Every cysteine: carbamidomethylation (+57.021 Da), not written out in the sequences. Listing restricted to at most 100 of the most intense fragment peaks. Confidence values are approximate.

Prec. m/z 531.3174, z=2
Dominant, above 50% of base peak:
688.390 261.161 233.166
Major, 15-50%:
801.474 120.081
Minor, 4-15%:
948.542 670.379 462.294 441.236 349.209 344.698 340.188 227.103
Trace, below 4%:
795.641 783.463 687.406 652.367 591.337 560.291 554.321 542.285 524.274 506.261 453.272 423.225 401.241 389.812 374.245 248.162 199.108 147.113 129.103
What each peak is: 120.081 = immonium F, 129.103 = y1-H2O, 147.113 = y1, 199.108 = internal PQ(+0.98)-CO, 227.103 = internal PQ(+0.98), 233.166 = a2, 248.162 = y2, 261.161 = b2, 340.188 = internal IPQ(+0.98), 344.698 = y6++, 349.209 = y3, 374.245 = b3, 401.241 = y7++, 441.236 = internal PQ(+0.98)IT, 453.272 = internal IPQ(+0.98)I, 462.294 = y4, 542.285 = internal PQ(+0.98)ITT, 591.337 = y5, 670.379 = y6-H2O, 688.390 = y6, 783.463 = y7-H2O, 801.474 = y7, 948.542 = y8
Sequence: LFIPQ(+0.98)ITTK - 99%
Mods: deamidation on Q5 | Elemental formula: C51H84N10O14 | Error: +3.2 ppm | Cleavages seen: 8 of 8 | Measured neutral mass: 1060.620 Da | Residues whose order the peaks leave open: none

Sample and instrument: The sample originates from Homo sapiens. Method used for fragmentation: HCD.